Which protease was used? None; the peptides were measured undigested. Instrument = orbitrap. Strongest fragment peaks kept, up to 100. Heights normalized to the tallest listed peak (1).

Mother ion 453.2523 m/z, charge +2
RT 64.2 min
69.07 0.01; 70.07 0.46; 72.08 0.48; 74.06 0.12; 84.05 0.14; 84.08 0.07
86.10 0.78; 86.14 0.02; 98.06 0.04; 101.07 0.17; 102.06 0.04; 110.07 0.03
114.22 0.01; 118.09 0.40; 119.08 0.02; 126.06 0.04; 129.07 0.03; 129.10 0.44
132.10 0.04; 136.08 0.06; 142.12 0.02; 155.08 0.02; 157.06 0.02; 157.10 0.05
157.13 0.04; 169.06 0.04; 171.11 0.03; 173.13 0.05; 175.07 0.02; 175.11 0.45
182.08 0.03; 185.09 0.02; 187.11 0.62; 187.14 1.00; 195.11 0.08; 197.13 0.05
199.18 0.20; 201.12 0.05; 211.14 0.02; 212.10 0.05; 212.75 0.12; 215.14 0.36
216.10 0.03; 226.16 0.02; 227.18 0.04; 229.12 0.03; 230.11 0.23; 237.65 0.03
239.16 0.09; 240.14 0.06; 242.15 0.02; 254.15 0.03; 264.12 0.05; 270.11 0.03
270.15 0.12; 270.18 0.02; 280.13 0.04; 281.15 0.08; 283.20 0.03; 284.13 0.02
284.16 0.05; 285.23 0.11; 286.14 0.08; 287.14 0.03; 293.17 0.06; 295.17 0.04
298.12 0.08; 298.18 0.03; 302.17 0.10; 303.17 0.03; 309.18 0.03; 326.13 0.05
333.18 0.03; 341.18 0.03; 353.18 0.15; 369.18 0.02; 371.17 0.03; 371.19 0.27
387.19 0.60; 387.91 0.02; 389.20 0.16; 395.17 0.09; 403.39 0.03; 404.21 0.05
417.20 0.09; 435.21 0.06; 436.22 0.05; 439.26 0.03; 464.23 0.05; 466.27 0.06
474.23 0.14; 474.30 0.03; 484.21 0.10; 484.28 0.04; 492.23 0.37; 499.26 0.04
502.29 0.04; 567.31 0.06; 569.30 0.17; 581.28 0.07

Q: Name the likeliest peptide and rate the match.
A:
1. TLSSITQGV: 99%

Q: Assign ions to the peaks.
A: 118.09 y_1 +V, 175.11 y_2 +G, 303.17 y_3 +Q, 404.21 y_4 +T, 215.14 b_2 +TL, 302.17 b_3 +S, 389.20 b_4 +S, 502.29 b_5 +I, 157.10 y_2-18, 286.14 y_3-17, 387.19 y_4-17, 197.13 b_2-18, 284.16 b_3-18, 371.19 b_4-18, 74.06 a_1, 187.14 a_2, 157.06 internal SS-18, 173.13 internal LS-28, 175.07 internal SS, 201.12 internal LS, 212.10 internal TQ-18, 230.11 internal TQ, 287.14 internal TQG, 72.08 immonium V, 84.05 immonium Q-17, 86.10 immonium L/I, 101.07 immonium Q

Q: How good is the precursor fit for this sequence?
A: The error is +3.8 ppm relative to the theoretical m/z of 453.2506.